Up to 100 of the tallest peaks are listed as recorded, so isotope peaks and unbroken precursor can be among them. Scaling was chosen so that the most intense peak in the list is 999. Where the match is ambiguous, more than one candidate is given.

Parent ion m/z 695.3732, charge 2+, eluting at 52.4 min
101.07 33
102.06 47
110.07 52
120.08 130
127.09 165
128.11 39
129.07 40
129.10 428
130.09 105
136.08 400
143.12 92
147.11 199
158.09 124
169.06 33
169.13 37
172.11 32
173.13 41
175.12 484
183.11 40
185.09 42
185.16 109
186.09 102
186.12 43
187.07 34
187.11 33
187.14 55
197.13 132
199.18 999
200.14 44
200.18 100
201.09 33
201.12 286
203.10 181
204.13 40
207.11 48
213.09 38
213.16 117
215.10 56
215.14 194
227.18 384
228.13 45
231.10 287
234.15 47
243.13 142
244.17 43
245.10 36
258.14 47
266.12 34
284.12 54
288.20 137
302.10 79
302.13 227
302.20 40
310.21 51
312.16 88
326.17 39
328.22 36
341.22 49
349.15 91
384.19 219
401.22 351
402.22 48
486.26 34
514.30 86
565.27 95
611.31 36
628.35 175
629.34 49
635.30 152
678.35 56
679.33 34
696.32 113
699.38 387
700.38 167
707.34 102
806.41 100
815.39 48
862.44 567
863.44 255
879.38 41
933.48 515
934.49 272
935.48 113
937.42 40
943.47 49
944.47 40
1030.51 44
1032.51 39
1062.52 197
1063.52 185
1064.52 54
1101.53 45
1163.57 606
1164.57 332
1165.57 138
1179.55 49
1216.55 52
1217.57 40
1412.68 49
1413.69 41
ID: LLTEAYANLPER
How sure: confident, 99%
Runners-up: none
Mods: none
Molecular formula: C62H100N16O20
Theoretical neutral mass: 1388.7300 Da
Intensity explained: 65%
Backbone bonds with an ion: 9 of 11
Neutral mass: 1388.732 Da
Peak assignments: 199.18 a2, 1163.57 y10, 862.44 y7, 933.48 y8, 175.12 y1, 136.08 imm Y, 699.38 y6, 227.18 b2, 401.22 y3, 1164.57 y10 isotope, 231.10 int TE, 934.49 y8 isotope, 863.44 y7 isotope, 302.13 int TEA, 384.19 y3-NH3, 1062.52 y9, 215.14 int LT, 1063.52 y9 isotope, 203.10 int TE-CO, 628.35 y5, 1165.57 y10 2nd isotope, 197.13 int LT-H2O, 158.09 y1-NH3, 186.09 int AN, 200.18 a2 isotope, 349.15 int YAN, 514.30 y4, 187.14 int LT-CO, 1064.52 y9 2nd isotope, 284.12 int TEA-H2O, 310.21 b3-H2O, 402.22 y3 isotope, 102.06 imm E, 228.13 int NL, 200.14 int NL-CO, 213.09 int TE-H2O, 328.22 b3, 611.31 y5-NH3, 201.09 int EA
Likely also present: LINAGNSPVDASHQIFQDR (3+), giving 341.22 b3, 565.27 y4, 678.35 y5, 943.47 y7, 1030.51 y8

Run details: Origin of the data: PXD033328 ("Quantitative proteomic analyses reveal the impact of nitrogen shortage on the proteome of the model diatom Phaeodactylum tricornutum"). Taxon: Phaeodactylum tricornutum. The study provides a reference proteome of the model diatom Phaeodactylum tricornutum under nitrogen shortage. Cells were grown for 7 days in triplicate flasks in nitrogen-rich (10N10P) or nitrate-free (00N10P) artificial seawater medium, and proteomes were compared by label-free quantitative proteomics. Recorded for this sample: strain: Pt1 CCMP2561; material: cells; time: 7 days. Protein digestion was performed with trypsin. Fragmentation by HCD; spectra measured on Q Exactive HF.